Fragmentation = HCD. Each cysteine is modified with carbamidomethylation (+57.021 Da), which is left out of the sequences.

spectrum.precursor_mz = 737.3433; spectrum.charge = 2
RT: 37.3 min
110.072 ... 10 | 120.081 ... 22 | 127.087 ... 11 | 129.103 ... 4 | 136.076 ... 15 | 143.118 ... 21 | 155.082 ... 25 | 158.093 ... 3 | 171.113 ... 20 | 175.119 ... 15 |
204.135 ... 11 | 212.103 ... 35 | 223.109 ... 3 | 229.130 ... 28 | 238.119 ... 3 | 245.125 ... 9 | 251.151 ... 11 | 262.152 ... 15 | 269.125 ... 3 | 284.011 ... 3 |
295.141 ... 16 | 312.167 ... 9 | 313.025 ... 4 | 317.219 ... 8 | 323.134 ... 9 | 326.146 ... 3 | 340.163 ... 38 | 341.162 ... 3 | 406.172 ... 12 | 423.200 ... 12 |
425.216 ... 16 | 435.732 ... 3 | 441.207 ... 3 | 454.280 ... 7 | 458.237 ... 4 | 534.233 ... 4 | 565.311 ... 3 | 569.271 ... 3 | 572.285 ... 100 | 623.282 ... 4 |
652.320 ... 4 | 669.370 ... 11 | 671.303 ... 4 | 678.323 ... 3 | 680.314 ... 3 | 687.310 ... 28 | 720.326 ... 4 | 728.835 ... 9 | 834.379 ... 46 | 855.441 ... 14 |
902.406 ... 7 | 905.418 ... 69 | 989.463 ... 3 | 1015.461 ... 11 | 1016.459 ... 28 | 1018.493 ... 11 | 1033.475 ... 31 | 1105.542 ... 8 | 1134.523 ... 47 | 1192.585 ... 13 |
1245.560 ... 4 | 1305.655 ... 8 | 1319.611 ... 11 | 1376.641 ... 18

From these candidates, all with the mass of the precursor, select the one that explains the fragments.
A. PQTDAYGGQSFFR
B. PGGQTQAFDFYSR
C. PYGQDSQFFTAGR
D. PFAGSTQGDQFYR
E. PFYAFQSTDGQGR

Chosen: B (PGGQTQAFDFYSR).

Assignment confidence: near certain, 99%
Labelled peaks: 120.08 [immonium F] | 127.09 [a2] | 136.08 [immonium Y] | 155.08 [b2] | 158.09 [y1-NH3] | 175.12 [y1] | 212.10 [b3] | 245.13 [y2-NH3] | 262.15 [y2] | 312.17 [a4] | 323.13 [b4-NH3] | 340.16 [b4] | 423.20 [b5-H2O] | 425.22 [y3] | 441.21 [b5] | 569.27 [b6] | 572.29 [y4] | 623.28 [b7-NH3] | 687.31 [y5] | 728.84 [parent-NH3^2] | 834.38 [y6] | 902.41 [b9] | 905.42 [y7] | 1015.46 [y8-H2O] | 1016.46 [y8-NH3] | 1033.48 [y8] | 1134.52 [y9] | 1245.56 [y10-NH3] | 1319.61 [y11]